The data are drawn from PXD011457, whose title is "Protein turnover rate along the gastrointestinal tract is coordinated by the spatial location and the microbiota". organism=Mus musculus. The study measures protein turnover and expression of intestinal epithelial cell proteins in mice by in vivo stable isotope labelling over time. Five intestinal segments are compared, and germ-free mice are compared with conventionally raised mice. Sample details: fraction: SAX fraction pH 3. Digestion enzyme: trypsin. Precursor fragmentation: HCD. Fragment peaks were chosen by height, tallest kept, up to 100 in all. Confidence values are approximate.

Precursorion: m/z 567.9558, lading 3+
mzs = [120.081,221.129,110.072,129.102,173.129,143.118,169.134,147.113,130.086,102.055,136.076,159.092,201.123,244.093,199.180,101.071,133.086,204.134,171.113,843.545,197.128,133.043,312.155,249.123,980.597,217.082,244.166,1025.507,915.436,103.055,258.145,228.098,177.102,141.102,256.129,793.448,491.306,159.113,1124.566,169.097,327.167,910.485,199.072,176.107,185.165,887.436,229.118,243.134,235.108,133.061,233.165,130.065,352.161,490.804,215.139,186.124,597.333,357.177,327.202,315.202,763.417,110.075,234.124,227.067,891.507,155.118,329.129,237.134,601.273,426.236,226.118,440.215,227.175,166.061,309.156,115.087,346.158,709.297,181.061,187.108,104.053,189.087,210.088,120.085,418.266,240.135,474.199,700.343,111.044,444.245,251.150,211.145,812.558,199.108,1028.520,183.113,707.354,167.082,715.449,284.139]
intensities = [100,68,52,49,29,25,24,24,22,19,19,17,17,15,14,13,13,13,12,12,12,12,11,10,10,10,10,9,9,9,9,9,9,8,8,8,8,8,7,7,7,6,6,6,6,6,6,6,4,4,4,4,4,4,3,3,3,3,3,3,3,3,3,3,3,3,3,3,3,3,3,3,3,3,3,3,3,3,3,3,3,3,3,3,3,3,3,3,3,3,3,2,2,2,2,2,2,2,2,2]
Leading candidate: TFESLVDFC(cam)K(cam)TLGK (90%)
Molecular formula: C76H120N18O24S | Share of listed intensity explained: 39% | Protein match: Hydroxyacyl-coenzyme A dehydrogenase, mitochondrial (Hadh, Q61425) | Residues: 193-206 | Taxon: Mus musculus | Precursor neutral mass: 1700.846 Da | Order not fixed by the main ion series: T1-F2, E3-V6, C9-K10
Fragment ions:
102.055 imm. E
120.081 imm. F
129.102 y1-H2O
130.086 y1-NH3
133.043 imm. C(cam)
147.113 y1
159.113 y3^2+
186.124 y2-H2O
187.108 y2-NH3
201.123 y4-NH3^2+
204.134 y2
221.129 a2
249.123 b2
418.266 y4
763.417 y6
910.485 y7
1025.507 y8